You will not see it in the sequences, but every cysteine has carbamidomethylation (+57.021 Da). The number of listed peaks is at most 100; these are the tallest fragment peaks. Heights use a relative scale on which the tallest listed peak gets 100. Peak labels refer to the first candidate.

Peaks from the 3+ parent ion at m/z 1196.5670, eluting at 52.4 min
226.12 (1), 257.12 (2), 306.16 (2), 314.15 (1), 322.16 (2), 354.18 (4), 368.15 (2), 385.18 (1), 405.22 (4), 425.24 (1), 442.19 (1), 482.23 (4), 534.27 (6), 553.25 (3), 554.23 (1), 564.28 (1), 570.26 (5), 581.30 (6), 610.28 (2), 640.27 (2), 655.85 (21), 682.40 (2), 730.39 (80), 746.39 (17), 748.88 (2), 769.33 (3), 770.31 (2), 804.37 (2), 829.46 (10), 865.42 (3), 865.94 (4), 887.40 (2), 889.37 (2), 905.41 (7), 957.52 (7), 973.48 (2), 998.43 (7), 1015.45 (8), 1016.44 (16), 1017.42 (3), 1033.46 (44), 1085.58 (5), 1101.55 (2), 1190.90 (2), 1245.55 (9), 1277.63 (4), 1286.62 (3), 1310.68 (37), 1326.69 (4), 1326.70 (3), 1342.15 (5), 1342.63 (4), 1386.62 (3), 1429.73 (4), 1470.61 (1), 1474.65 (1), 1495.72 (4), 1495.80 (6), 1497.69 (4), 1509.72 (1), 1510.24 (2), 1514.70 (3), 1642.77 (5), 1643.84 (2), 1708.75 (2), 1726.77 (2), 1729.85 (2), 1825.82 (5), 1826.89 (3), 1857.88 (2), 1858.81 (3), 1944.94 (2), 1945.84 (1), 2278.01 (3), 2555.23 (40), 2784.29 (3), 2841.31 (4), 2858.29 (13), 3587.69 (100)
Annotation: 306.16 is y2 +MR | 405.22 is y3 +V | 534.27 is y4 +E | 730.39 is y6 +PV | 829.46 is y7 +V | 957.52 is y8 +Q | 1085.58 is y9 +Q | 1310.68 is y11 +PQ | 655.85 is y11^2 | 748.88 is y13^2 +GQ(deam) | 1643.84 is y14 +F | 865.94 is y15^2 +S | 973.48 is y17^2 +SQ | 1101.55 is y19^2 +QQ | 2555.23 is y22 +PQQ | 1342.15 is y23^2 +Q | 2784.29 is y24 +T | 1509.72 is y26^2 +SF | 257.12 is b2 +QQ | 385.18 is b3 +Q | 570.26 is b5 +GQ | 804.37 is b7 +SF | 905.41 is b8 +T | 1033.46 is b9 +Q | 1386.62 is b12 +PQQ | 1514.70 is b13 +Q | 1642.77 is b14 +Q | 1857.88 is b16 +SQ | 2278.01 is b20 | 2858.29 is b25 | 368.15 is b3-17 | 640.27 is b6-17 | 887.40 is b8-18 | 1015.45 is b9-18 | 1016.44 is b9-17 | 1497.69 is b13-17 | 2841.31 is b25-17 | 1190.90 is parent-17^3 | 3587.69 is parent | 226.12 is internal-QP | 314.15 is internal-QQG | 354.18 is internal-QPQ | 425.24 is internal-VPVE | 482.23 is internal-QPQQ | 581.30 is internal-PQQQV
Likeliest peptide: QQQGQSFTQPQQQQSQSFGQ(deam)PQQQVPVEVMR (75%); alternatively QQQGQSFTQPQQQQSQ(deam)SFGQPQQQVPVEVMR (15%)

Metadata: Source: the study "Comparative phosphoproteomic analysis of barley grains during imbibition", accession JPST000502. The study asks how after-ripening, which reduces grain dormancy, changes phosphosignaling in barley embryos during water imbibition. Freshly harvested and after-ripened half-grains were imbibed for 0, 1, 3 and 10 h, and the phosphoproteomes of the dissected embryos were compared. Conditions of this sample: organism: Hordeum vulgare; strain: Golden Promise; material: embryo; extract: phosphopeptide enrichment (HAMMOC, titania). Cleaved with trypsin. Instrument | TripleTOF 5600.